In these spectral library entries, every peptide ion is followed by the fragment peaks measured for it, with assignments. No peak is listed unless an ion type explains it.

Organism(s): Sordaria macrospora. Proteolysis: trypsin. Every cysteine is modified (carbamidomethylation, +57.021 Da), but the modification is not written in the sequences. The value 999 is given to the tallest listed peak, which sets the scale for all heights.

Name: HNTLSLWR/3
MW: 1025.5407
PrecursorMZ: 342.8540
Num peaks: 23
74.061 15 immonium T
86.097 999 immonium L/I
110.072 234 immonium H
158.093 40 y1-17
173.128 143 internal-LS-28
175.119 242 y1
198.087 15 internal-NT-18
201.124 17 internal-LS
216.098 74 internal-NT
234.097 14 b2-18
235.082 49 b2-17
252.109 496 b2
300.172 12 internal-LW
335.145 57 b3-18
353.156 548 b3
361.198 542 y2
448.226 20 b4-18
466.239 67 b4
474.281 238 y3
535.259 81 b5-18
543.303 29 y4-18
553.269 18 b5
561.315 517 y4
Match confidence: near certain

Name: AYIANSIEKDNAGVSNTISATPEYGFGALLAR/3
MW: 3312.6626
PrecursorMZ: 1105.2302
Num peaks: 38
235.107 59 b2
246.157 12 y2
285.119 38 internal-SNT-18
303.131 31 internal-SNT
348.192 48 b3
359.240 17 y3
419.229 21 b4
472.326 14 y4
533.273 10 b5
600.383 36 y6
603.284 17 b6-17
620.305 16 b6
747.454 15 y7
804.472 88 y8
845.407 12 b8-17
862.433 10 b8
967.534 113 y9
1096.574 42 y10
1099.544 10 precursor-17^3
1193.630 999 y11
1219.587 34 b11
1294.679 284 y12
1330.627 18 b13-17
1347.666 78 b13
1365.716 144 y13
1429.692 18 b14-17
1434.730 63 y14-18
1446.731 111 b14
1452.748 380 y14
1515.745 16 b15-18
1534.763 11 b30^2
1565.830 36 y15
1566.844 38 y15 iso1
1647.802 11 b16
1666.874 25 y16
1730.833 98 b17-18
1748.846 66 b17
1867.952 14 y18
Match confidence: near certain

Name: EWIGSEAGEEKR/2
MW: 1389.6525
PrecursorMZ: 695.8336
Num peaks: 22
159.092 14 immonium W
175.119 100 y1
288.134 273 a2
298.118 271 b2-18
303.213 94 y2
316.129 340 b2
411.201 83 b3-18
429.215 13 b3
432.255 42 y3
468.222 42 b4-18
481.727 17 y9^2
538.271 63 y10^2
618.318 174 y5
631.310 11 y11^2
686.832 58 precursor-18^2
689.358 253 y6
800.384 16 y7-18
818.398 125 y7
905.433 196 y8
944.436 65 y9-18
962.453 999 y9
1075.537 464 y10
Match confidence: near certain

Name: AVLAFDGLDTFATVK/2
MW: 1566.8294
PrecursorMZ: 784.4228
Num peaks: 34
129.102 40 y1-18
130.087 32 y1-17
143.118 484 a2
147.113 106 y1
157.134 123 internal-LA-28
171.113 843 b2
185.128 227 internal-LA
191.118 74 internal-AF-28
213.161 59 internal-VL
219.113 38 internal-AF
246.180 47 y2
263.103 65 internal-FD
284.197 927 b3
286.140 29 internal-DGL
320.123 28 internal-FDG
327.237 100 a4
332.198 36 internal-LAF
334.139 33 internal-AFD
347.228 157 y3
355.234 268 b4
400.254 26 y4-18
418.267 157 y4
447.221 66 internal-LAFD
565.333 146 y5
666.382 217 y6
781.406 398 y7
894.501 121 y8
951.518 759 y9
1048.532 33 y10-18
1066.543 863 y10
1195.597 63 y11-18
1213.607 999 y11
1284.647 721 y12
1397.723 188 y13
Match confidence: near certain

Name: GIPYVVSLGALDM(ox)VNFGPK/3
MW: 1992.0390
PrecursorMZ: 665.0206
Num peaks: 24
147.114 48 y1
171.112 89 b2
229.119 51 internal-LD
233.128 391 internal-PY-28
244.165 78 y2
261.124 662 internal-PY
263.069 70 internal-DM(ox)
301.188 248 y3
360.191 669 internal-PYV
448.254 232 y4
459.259 293 internal-PYVV
554.276 48 y10^2
562.299 707 y5
661.367 512 y6
698.389 79 b7-18
716.397 160 b7
744.408 147 y7-64
808.405 345 y7
859.434 711 y8-64
923.429 999 y8
972.508 99 y9-64
1036.509 122 y9
1164.563 163 y11
1364.673 69 y13
Match confidence: near certain